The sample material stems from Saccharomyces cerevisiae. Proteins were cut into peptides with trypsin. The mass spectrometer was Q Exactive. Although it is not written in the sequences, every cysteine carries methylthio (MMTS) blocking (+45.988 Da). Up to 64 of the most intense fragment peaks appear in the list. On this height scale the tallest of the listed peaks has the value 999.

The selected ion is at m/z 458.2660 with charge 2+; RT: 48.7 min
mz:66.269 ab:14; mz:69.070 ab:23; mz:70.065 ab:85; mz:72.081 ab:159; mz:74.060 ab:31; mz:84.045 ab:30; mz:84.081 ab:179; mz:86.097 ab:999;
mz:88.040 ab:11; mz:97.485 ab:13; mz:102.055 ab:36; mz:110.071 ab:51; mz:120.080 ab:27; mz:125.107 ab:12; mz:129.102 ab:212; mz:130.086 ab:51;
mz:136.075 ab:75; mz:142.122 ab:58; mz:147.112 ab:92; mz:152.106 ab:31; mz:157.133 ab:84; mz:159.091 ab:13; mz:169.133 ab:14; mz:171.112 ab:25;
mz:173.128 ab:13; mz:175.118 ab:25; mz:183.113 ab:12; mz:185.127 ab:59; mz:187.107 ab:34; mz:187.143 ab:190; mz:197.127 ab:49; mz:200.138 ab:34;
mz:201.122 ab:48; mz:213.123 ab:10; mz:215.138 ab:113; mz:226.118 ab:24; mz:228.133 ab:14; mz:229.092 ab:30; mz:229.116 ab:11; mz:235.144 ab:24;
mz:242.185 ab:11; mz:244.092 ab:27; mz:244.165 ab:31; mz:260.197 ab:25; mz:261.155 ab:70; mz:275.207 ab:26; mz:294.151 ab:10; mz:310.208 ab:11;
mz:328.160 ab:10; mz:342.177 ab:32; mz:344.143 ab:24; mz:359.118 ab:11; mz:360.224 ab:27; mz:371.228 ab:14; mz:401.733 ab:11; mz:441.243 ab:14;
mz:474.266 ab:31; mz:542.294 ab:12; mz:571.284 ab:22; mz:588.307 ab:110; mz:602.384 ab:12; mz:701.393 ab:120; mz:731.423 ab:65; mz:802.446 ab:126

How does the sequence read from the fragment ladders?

Charge 2+ and m/z 458.2660 put the neutral mass of the precursor at 914.517 Da.

The y series goes from the C-terminus, and its starting value is water plus a proton (19.018):
y1 147.112: +128.094 = K
y2 261.155: +114.043 = N
y3 360.224: +99.069 = V
y4 474.266: +114.042 = N
y5 588.307: +114.041 = N
y6 701.393: +113.086 = L/I
y7 802.446: +101.053 = T
Remainder from the last y ion to MH+: 113.08 = L/I

matched_peptide = LTINNVNK; calculated_mass = 914.519 Da. Telling L from I takes more than these masses.

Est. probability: 0.99
Peaks accounted for:
86.097: L/I immonium
129.102: y1-H2O
187.143: a2
84.081: K-NH3 immonium
72.081: V immonium
802.446: y7
701.393: y6
215.138: b2
588.307: y5
147.112: y1
261.155: y2
130.086: y1-NH3
197.127: b2-H2O
200.138: internal IN-CO
342.177: internal INN
74.060: T immonium
474.266: y4
229.092: internal NN
360.224: y3
571.284: y5-NH3
228.133: internal IN
441.243: internal INNV
310.208: b3-H2O
328.160: internal NNV